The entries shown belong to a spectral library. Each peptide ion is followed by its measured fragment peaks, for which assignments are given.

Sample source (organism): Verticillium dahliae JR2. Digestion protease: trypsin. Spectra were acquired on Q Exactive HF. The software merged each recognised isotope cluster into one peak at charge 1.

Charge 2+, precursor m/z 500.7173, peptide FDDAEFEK
70.07;4%
72.08;3%
84.08;5% K-NH3 immonium
86.10;9%
88.04;3% D immonium
110.07;8%
120.08;100% F immonium
129.10;14% y1-H2O
130.09;4% y1-NH3
143.12;7%
147.11;9% y1
159.08;3% internal DA-CO
167.09;2%
175.12;5%
183.11;3%
187.07;7% internal DA
191.12;5%
200.14;13%
210.03;3%
214.16;3%
217.10;14%
228.14;4%
235.11;17% a2
258.14;5% y2-H2O
261.16;3%
263.10;11% b2
276.16;5% y2
277.12;3% internal EF
302.10;3% internal DDA
316.11;6% internal DAE
378.13;4% b3
423.22;11% y3
431.14;4% internal DDAE
552.26;3% y4
560.30;2%
623.30;9% y5
738.33;20% y6
743.40;7%
774.40;4%
853.36;18% y7
Conf.: very strong, 99%